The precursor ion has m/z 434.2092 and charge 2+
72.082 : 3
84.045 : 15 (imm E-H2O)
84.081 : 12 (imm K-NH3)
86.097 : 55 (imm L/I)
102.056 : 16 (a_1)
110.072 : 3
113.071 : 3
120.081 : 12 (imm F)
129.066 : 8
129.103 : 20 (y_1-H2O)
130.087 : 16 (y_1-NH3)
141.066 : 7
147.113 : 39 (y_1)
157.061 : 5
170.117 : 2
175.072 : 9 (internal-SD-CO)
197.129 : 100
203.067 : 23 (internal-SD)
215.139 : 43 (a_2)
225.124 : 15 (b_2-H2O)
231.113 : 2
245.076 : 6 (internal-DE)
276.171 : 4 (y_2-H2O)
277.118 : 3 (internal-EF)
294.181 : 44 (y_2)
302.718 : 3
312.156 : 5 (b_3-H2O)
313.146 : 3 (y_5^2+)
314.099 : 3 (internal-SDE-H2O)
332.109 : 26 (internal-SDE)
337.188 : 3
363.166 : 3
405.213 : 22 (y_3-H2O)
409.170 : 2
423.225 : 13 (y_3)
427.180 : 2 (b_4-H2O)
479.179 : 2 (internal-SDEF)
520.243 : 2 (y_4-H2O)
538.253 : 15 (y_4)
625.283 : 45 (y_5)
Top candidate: ELSDEFK (0.50); else EISDEFK (0.50)
These differ only by I and L, which have the same mass.

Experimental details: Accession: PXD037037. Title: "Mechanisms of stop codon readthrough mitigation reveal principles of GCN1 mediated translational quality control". Organisms in this study: Caenorhabditis elegans and Homo sapiens. Proteins were cut into peptides with trypsin. The instrument was Q Exactive HF, and the fragmentation method was HCD.